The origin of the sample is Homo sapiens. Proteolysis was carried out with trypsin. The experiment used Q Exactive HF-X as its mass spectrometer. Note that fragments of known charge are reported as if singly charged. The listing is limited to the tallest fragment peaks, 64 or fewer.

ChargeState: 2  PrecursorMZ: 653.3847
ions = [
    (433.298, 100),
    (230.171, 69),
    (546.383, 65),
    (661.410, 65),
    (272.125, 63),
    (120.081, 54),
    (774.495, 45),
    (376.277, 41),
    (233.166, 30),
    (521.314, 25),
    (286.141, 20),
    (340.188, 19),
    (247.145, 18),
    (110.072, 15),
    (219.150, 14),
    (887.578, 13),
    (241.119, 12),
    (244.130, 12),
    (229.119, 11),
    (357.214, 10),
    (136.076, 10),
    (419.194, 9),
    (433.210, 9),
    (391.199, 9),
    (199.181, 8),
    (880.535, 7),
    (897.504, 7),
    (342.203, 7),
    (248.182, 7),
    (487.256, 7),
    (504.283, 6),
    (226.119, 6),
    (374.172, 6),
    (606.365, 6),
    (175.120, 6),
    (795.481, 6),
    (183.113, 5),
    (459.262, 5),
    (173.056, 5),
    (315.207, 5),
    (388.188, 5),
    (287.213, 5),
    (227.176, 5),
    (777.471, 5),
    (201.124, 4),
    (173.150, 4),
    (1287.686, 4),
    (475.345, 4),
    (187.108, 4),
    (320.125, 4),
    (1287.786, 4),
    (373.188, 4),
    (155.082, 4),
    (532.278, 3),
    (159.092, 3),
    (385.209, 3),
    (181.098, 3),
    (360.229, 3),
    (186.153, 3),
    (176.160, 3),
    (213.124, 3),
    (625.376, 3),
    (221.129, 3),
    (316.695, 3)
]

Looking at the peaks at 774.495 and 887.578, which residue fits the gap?
Observed 113.083, residue mass 113.084, matched to leucine or isoleucine (L/I).

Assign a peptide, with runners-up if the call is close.
GDVFLLDLGK[+229.1629] (very strong, 99%)

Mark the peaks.
120.081 F immonium, 173.056 b2, 199.181 LL-CO internal, 201.124 LD-CO internal, 219.150 VF-CO internal, 227.176 LL internal, 229.119 LD internal, 230.171 cleaved tag, 244.130 a3, 247.145 VF internal, 272.125 b3, 286.141 DLG internal, 342.203 LLD internal, 360.229 VFL internal, 376.277 y1, 391.199 a4, 419.194 b4, 433.298 y2, 504.283 a5, 532.278 b5, 546.383 y3, 661.410 y4, 774.495 y5, 887.578 y6

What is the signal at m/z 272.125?
Ion: b3. m/z: 272.125. Corresponds to the first 3 residues (GDV), charge 1+.

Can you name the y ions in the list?
y1, y2, y3, y4, y5 and y6.